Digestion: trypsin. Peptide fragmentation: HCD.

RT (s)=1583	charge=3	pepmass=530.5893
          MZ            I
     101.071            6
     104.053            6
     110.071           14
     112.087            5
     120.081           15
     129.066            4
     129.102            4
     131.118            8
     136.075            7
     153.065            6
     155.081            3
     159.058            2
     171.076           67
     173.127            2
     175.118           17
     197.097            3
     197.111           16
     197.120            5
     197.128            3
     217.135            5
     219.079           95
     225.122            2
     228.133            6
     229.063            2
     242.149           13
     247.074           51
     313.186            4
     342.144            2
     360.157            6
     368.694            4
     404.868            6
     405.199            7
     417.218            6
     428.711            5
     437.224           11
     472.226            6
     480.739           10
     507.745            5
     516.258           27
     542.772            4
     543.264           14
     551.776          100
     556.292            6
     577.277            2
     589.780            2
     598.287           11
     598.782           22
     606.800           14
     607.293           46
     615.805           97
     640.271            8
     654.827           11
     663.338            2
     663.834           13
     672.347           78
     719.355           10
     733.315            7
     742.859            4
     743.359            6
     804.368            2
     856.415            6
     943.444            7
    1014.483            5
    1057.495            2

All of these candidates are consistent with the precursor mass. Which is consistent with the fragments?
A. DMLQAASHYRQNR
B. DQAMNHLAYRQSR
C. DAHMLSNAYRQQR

Answer: A, DMLQAASHYRQNR.

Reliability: 0.99
Explained peaks:
551.776,y9²⁺
615.805,y10²⁺
219.079,a2
672.347,y11²⁺
247.074,b2
607.293,y10-NH3²⁺
516.258,y8²⁺
175.118,y1
110.071,immonium H
543.264,y9-NH3²⁺
606.800,y10-H2O²⁺
242.149,internal LQ
663.834,y11-NH3²⁺
437.224,y6²⁺
480.739,y7²⁺
719.355,y5-NH3
136.075,immonium Y
943.444,y7-NH3
360.157,b3
417.218,y3
101.071,immonium Q
856.415,y6-NH3
556.292,y4-NH3
472.226,y7-NH3²⁺
104.053,immonium M
507.745,y8-NH3²⁺
428.711,y6-NH3²⁺
1014.483,y8-NH3
112.087,immonium R-NH3
368.694,y5²⁺
542.772,y9-H2O²⁺
313.186,internal LQA
663.338,y11-H2O²⁺
229.063,b2-H2O
342.144,b3-H2O